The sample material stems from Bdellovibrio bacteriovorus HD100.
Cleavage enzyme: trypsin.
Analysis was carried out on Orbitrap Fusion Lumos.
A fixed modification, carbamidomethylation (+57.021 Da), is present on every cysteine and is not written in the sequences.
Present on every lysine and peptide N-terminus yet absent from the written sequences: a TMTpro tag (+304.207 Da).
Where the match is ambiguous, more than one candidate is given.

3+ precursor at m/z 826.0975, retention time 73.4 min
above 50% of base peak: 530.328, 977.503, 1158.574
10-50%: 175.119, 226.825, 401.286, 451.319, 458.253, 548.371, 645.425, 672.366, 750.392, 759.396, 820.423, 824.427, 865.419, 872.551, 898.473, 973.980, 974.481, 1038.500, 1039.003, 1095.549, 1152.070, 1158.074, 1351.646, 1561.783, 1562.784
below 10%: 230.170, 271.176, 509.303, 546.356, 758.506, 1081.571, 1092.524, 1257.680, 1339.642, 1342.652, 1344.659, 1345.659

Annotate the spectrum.
175.119	y1
401.286	y3
530.328	y4
977.503	y9
1092.524	y10
1351.646	y13
1561.783	y15
509.303	b2
672.366	b3
759.396	b4
458.253	b5^2
750.392	b11^2
973.980	b16^2
1038.500	b17^2
271.176	y2-NH3
898.473	b5-NH3
820.423	parent-NH3^3
974.481	b16^2+i
1039.003	b17^2+i
1562.784	y15+i

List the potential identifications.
{"GFYSRPISATDFAGGDEIIR": "near certain"}

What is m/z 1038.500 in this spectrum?
m/z 1038.500 represents b17^2, namely the first 17 residues (GFYSRPISATDFAGGDE), charge 2+.